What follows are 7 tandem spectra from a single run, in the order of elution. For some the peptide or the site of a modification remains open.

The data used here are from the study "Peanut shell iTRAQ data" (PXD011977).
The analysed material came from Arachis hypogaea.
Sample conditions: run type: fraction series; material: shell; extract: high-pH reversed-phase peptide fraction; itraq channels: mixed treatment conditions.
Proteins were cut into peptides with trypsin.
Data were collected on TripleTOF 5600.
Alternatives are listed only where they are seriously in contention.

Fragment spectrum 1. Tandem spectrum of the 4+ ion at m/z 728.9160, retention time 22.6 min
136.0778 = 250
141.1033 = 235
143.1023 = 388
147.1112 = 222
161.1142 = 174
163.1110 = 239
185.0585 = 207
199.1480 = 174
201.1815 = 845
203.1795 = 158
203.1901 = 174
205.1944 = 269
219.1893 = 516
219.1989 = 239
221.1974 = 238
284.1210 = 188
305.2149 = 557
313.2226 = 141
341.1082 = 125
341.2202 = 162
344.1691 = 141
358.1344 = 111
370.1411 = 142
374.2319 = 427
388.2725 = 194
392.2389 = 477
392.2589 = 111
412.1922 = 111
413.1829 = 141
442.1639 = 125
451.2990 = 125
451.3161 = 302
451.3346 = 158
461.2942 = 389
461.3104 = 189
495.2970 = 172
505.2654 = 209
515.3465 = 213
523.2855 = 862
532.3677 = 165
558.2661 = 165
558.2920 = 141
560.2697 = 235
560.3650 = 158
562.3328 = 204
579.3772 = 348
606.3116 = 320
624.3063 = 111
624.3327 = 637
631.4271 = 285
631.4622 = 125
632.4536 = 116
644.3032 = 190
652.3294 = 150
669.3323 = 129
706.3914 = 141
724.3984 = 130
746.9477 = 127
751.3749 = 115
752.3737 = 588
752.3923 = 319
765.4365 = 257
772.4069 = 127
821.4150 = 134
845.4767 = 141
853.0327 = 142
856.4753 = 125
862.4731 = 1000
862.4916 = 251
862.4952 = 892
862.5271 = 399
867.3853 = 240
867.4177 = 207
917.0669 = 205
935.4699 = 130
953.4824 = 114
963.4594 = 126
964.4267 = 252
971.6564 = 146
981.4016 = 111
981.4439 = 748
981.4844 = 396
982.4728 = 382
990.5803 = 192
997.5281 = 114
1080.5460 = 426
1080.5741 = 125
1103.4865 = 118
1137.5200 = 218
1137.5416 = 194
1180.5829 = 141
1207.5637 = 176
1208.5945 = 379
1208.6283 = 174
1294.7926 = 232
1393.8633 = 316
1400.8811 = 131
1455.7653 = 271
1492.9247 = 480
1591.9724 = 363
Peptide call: [iTRAQ8plex]-SMTQN[Deamidated]NVGALVVVK[iTRAQ8plex]PGEQK[iTRAQ8plex] - 0.90; else [iTRAQ8plex]-SMTQNN[Deamidated]VGALVVVK[iTRAQ8plex]PGEQK[iTRAQ8plex] - 0.05
Mods: an iTRAQ 8-plex tag on the N-terminus, deamidation on N5, an iTRAQ 8-plex tag on K14 and an iTRAQ 8-plex tag on K19 | Bond coverage: 17 of 18 | Order not shown by the fragments: G16-E17
Fragment matches, assuming the first:
cleaved tag	305.21
int. VGAL	341.22
int. QN[Deamidated]N	358.13
b1	392.24
y1	451.32
a2	495.30
b2-H2O	505.27
b2	523.29
y2	579.38
b3-H2O	606.31
b3	624.33
a4	724.40
b4	752.39
y4	765.44
y5-NH3	845.48
y10²⁺	853.03
y5	862.50
b5	867.42
y12²⁺	917.07
b6-H2O	963.46
b6-NH3	964.43
b6	981.44
b7	1080.55
b8	1137.54
b9	1208.59
y6	1294.79
y7	1393.86
y8	1492.92
y9	1591.97

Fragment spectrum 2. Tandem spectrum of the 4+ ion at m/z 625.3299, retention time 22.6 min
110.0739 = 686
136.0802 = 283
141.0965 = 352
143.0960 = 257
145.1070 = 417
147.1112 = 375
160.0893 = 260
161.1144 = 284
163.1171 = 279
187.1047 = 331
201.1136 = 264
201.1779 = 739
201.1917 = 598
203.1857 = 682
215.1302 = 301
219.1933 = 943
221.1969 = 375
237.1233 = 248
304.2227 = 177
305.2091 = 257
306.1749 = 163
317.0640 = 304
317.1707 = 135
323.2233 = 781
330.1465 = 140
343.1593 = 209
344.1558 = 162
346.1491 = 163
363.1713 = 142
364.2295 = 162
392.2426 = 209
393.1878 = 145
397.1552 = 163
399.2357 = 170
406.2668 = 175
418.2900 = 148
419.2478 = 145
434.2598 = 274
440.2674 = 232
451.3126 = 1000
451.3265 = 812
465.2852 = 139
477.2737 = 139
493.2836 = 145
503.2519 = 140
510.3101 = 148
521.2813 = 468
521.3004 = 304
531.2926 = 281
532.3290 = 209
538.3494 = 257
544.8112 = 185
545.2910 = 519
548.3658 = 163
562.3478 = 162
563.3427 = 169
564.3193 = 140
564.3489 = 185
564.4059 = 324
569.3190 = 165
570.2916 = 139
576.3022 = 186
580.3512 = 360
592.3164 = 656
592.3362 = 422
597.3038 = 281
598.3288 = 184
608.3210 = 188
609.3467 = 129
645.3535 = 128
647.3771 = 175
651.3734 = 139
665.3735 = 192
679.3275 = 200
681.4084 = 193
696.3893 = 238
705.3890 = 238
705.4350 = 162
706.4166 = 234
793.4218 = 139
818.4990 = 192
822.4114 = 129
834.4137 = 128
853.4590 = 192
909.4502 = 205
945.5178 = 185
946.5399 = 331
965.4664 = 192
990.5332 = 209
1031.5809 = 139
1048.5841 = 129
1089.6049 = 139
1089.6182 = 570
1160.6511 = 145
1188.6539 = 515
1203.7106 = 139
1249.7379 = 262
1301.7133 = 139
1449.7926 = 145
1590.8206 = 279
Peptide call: [iTRAQ8plex]-SEALLN[Deamidated]GVAQVEEN[Deamidated]GTEK[iTRAQ8plex] - 0.90; else [iTRAQ8plex]-SEALLN[Deamidated]GVAQVEENGTEK[iTRAQ8plex] via the M+1 peak - 0.05
Mods: an iTRAQ 8-plex tag on the N-terminus, deamidation on N6, deamidation on N14 and an iTRAQ 8-plex tag on K18 | Bond coverage: 11 of 17 | Order not shown by the fragments: N6-G7, Q10-E13, N14-G15
Fragment matches, assuming the first:
cleaved tag	305.21
b1	392.24
y1	451.31
a2	493.28
b2	521.28
y2-H2O	562.35
y2-NH3	563.34
a3	564.32
y2	580.35
b3	592.32
y8-NH3²⁺	597.30
y3	681.41
b5	818.50
y5	853.46
y6-NH3	965.47
b7	990.53
b8	1089.60
b9	1160.65

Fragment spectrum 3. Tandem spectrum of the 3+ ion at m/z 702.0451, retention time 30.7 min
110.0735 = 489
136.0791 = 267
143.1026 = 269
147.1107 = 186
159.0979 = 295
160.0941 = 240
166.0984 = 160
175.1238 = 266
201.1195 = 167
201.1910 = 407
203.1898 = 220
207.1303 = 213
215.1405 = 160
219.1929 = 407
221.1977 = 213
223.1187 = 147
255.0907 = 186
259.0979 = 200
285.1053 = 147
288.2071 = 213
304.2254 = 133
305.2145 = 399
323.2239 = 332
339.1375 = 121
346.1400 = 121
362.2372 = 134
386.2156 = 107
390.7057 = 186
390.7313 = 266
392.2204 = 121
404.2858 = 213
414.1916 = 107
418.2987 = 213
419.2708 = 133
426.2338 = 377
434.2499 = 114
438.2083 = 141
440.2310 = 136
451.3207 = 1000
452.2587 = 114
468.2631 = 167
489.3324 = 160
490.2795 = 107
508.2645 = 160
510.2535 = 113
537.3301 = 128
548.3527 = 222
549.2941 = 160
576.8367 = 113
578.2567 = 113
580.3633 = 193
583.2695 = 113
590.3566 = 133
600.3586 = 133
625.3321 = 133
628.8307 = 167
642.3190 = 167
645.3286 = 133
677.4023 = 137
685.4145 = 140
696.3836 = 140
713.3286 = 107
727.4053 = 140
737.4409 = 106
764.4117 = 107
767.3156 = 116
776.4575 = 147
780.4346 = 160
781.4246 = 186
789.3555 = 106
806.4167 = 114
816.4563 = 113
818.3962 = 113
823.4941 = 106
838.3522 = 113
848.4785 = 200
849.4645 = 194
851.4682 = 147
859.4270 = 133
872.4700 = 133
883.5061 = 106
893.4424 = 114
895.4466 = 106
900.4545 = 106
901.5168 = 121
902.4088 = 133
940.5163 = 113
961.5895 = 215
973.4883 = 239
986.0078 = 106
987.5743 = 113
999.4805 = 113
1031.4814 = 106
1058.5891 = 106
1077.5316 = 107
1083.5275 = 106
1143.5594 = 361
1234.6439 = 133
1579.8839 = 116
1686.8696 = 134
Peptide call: [iTRAQ8plex]-LAGD[Dehydrated]HAYEIYSFK[iTRAQ8plex] - 0.85
Mods: an iTRAQ 8-plex tag on the N-terminus, dehydration on D4 and an iTRAQ 8-plex tag on K13 | Bond coverage: 8 of 12 | Order not shown by the fragments: G3-H5, Y7-E8, S11-F12
Fragment matches:
immonium H	110.07
cleaved tag	305.21
b1	418.30
b6²⁺	426.23
y1	451.32
b2	489.33
b9²⁺	628.83
y3	685.41
prec-NH3³⁺	696.38
b5	780.43
b12-H2O²⁺	818.40
y4	848.48
b6	851.47
b8	1143.56
y12	1686.87

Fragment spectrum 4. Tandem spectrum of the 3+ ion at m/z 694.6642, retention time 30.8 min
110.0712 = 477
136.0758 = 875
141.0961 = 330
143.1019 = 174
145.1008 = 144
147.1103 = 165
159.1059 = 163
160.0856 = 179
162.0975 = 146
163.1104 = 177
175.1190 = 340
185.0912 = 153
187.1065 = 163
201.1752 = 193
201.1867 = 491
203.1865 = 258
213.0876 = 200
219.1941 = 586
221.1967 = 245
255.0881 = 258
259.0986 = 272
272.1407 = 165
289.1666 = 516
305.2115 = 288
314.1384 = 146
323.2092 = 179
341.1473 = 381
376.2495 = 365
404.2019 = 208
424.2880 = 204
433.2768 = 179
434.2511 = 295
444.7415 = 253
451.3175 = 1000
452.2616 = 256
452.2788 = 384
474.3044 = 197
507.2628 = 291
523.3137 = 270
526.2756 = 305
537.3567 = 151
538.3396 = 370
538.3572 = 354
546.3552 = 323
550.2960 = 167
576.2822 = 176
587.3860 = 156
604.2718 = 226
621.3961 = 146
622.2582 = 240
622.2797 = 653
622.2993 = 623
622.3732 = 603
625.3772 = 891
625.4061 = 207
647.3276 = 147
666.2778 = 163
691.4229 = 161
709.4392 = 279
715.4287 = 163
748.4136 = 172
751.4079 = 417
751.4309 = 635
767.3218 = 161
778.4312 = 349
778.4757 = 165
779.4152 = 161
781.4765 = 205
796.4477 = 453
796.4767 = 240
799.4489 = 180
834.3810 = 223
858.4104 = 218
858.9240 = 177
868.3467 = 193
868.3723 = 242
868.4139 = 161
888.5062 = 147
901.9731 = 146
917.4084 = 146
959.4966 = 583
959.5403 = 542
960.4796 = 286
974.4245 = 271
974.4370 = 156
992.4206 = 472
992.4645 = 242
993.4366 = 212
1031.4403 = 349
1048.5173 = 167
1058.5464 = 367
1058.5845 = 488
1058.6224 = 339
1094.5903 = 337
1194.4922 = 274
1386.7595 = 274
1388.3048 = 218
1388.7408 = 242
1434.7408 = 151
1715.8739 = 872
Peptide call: [iTRAQ8plex]-AFVEHYYTTFDNN[Deamidated]R - 0.75; else [iTRAQ8plex]-AFVEHYYTTFDN[Deamidated]NR - 0.20
Fragment matches, assuming the first:
immonium H	110.07
immonium Y	136.08
y1	175.12
cleaved tag	305.21
b1	376.25
b5²⁺	444.74
b2	523.31
b6²⁺	526.28
b3	622.37
y5	666.28
b4	751.43
y6	767.32
y7	868.37
y8	1031.44
y9	1194.49

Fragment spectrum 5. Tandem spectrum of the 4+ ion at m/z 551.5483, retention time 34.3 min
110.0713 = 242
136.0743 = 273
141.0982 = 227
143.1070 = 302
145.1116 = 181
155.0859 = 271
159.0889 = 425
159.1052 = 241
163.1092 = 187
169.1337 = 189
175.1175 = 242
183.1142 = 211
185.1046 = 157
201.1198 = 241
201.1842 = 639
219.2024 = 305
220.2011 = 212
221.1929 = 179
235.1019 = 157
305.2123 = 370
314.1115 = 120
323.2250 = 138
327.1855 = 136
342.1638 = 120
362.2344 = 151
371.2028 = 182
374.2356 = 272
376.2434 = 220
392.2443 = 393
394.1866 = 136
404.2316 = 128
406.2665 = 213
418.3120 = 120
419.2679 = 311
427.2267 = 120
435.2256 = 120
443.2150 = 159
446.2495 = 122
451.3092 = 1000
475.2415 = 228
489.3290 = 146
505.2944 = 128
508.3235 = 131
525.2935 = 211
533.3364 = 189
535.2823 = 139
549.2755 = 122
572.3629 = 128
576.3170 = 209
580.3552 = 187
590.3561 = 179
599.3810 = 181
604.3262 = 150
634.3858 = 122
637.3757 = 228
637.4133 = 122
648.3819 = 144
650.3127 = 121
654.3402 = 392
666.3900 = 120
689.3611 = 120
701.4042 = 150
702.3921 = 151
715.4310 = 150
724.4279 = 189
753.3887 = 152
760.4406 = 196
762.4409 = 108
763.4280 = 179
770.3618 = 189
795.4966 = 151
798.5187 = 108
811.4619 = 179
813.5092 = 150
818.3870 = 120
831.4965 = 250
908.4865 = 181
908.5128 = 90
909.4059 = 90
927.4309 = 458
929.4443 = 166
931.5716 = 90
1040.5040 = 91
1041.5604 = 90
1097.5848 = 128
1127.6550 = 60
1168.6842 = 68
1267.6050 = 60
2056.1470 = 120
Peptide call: [iTRAQ8plex]-SFDDTGLGPVPSSWK[iTRAQ8plex] via the M+2 peak - 0.98
Mods: an iTRAQ 8-plex tag on the N-terminus and an iTRAQ 8-plex tag on K15 | Bond coverage: 8 of 14 | Order not shown by the fragments: F2-D3, D4-T5, G8-V10, S13-K15
Fragment matches:
immonium W	159.09
cleaved tag	305.21
b1	392.24
y5-NH3²⁺	446.25
b3	654.34
y10²⁺	666.39
y3	724.43
y4	811.46
y5	908.51
b6	927.43
b7	1040.50

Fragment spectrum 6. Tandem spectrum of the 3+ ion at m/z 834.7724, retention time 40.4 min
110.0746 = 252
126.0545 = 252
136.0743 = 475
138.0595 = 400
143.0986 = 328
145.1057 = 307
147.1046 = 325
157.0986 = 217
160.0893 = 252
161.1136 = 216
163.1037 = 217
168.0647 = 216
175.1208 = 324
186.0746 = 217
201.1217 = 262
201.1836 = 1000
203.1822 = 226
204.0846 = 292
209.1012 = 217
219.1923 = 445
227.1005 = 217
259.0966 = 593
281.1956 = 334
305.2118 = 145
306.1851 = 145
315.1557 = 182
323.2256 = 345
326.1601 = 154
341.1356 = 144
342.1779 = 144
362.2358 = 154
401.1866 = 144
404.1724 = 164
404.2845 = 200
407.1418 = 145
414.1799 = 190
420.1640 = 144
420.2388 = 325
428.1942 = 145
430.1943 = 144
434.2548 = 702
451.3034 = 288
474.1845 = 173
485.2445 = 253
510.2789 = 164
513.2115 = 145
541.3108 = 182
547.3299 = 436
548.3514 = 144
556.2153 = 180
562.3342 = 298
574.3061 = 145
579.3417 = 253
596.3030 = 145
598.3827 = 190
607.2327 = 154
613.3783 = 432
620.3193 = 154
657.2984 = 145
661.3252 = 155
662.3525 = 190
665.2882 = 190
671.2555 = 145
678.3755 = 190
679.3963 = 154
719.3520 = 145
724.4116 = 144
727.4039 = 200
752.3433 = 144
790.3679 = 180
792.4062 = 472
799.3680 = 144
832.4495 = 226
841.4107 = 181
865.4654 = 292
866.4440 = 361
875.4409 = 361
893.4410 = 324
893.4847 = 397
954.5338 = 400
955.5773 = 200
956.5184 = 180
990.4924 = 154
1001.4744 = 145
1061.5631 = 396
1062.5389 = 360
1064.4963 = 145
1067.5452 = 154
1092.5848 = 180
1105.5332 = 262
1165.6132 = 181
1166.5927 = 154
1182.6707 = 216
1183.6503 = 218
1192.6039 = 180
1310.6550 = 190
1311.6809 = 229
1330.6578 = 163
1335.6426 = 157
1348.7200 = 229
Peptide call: [iTRAQ8plex]-EIMNTPAMQNLINNPEIVR via the M+1 peak - 0.50; else [iTRAQ8plex]-EIMNTPAMQN[Deamidated]LINNPEIVR - 0.30; else [iTRAQ8plex]-EIMNTPAMQ[Deamidated]NLINNPEIVR - 0.05
Fragment matches, assuming the first:
y1	175.12
cleaved tag	305.21
b1	434.25
b2	547.33
y5	613.38
b3	678.38
y6	727.40
b5	893.48
y8	954.53
b7	1061.56
b8	1192.60

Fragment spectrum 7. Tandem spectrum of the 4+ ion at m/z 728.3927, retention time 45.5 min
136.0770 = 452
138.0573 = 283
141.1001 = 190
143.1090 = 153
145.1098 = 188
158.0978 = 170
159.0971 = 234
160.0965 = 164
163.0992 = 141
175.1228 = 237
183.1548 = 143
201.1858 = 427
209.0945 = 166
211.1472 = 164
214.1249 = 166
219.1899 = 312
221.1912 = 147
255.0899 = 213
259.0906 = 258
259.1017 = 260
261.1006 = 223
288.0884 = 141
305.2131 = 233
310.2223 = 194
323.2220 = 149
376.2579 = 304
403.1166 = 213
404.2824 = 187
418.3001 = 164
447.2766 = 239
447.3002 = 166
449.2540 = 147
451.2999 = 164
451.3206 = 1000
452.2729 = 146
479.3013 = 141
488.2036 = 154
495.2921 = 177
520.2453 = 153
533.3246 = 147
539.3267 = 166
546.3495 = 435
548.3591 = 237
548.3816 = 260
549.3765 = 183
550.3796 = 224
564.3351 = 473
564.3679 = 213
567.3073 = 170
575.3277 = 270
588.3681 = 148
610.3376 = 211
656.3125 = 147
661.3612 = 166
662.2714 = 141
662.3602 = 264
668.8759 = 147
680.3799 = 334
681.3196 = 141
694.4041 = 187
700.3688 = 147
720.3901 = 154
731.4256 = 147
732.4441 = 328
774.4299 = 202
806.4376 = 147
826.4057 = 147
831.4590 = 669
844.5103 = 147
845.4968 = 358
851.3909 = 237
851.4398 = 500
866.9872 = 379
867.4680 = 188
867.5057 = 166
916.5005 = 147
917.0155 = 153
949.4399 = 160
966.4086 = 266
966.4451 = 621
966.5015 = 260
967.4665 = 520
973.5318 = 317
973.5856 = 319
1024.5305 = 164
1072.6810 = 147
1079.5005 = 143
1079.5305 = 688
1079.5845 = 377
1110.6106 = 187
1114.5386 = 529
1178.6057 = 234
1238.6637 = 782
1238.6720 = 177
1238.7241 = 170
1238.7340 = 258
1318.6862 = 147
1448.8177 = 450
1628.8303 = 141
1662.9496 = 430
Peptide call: [iTRAQ8plex]-AAVNALQ[Deamidated]HQPIVNAVIDGDDIIYR - 0.50; else [iTRAQ8plex]-AAVN[Deamidated]ALQHQPIVNAVIDGDDIIYR - 0.25; else [iTRAQ8plex]-AAVNALQHQ[Deamidated]PIVNAVIDGDDIIYR - 0.05
Fragment matches, assuming the first:
immonium Y	136.08
cleaved tag	305.21
b2	447.28
int. PIVNA	495.29
b3	546.35
y5-H2O	661.36
y5-NH3	662.36
b5	731.43
b12²⁺	774.43
b13²⁺	831.46
b6	844.51
y7	851.44
b14²⁺	866.99
b15²⁺	916.50
y8-NH3	949.44
y8	966.45
y9	1079.53
b8	1110.61
y10	1178.61
b9	1238.67
b10-NH3	1318.69
b11	1448.82